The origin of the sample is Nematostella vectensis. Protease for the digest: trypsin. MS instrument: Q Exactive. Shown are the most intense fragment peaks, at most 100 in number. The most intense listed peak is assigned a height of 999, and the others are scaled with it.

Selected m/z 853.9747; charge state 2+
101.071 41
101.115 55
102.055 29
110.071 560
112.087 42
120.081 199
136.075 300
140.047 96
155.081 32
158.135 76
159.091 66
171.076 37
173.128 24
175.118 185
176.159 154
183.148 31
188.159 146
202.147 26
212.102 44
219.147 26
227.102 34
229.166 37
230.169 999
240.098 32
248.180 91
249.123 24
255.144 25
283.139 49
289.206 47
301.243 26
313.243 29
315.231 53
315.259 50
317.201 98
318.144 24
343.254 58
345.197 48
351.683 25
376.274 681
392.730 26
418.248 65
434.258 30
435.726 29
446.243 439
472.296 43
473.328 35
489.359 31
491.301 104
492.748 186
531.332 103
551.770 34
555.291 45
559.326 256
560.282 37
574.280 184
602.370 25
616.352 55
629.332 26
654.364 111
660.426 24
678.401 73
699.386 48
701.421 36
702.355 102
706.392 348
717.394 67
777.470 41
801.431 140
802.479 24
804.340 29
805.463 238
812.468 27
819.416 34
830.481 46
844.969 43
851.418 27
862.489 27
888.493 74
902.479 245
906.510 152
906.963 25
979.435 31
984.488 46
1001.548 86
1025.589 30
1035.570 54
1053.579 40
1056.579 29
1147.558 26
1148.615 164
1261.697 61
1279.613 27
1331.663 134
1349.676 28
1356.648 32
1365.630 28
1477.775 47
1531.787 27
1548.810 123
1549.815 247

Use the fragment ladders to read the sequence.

Precursor record: m/z 853.9747 | charge 2+ | neutral mass 1705.935 Da.

Beginning at water plus a proton (19.018), read the y ions from the C-terminus:
y1 376.274: +357.256 = K(+229.16)
y2 491.301: +115.027 = D
y3 654.364: +163.063 = Y
y4 801.431: +147.067 = F
y5 902.479: +101.048 = T
y6 1001.548: +99.069 = V
y7 1148.615: +147.067 = F
y8 1261.697: +113.082 = L/I
MH+ minus the last y ion: 445.25 = a gap, perhaps D + T, or E + S, after taking off the terminal +229.16

Start at 1.007 (a proton) and follow the b series from the N-terminus:
b1 317.201: +316.194 = S with the terminal +229.16
b2 446.243: +129.042 = E
b3 559.326: +113.083 = L/I
b4 706.392: +147.066 = F
b5 805.463: +99.071 = V
b6 906.510: +101.047 = T
b7 1053.579: +147.069 = F
b9 1331.663: +278.084 = a gap, perhaps D + Y, or M + M(+15.99)
Gap between the last b ion and the whole peptide (MH+, less water): 357.27 = K(+229.16)

The peptide assignment is [TMT6plex]-SEIFVTFYDK[TMT6plex], for which the calculated mass is 1705.933 Da. These steps cannot tell L from I.

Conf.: near certain, 99%
Fragment matches: 230.169 [tag ion], 376.274 [y1], 446.243 [b2], 706.392 [b4], 136.075 [Imm-Y], 559.326 [b3], 902.479 [y5], 805.463 [b5], 120.081 [Imm-F], 1148.615 [y7], 906.510 [b6], 801.431 [y4], 1331.663 [b9], 654.364 [y3], 491.301 [y2], 531.332 [a3], 317.201 [b1], 1001.548 [y6], 888.493 [b6-H2O], 678.401 [a4], 418.248 [a2], 1261.697 [y8], 1035.570 [b7-H2O], 289.206 [a1], 844.969 [precursor-H2O++], 777.470 [a5], 1053.579 [b7], 1025.589 [a7], 102.055 [Imm-E], 249.123 [internal-TF]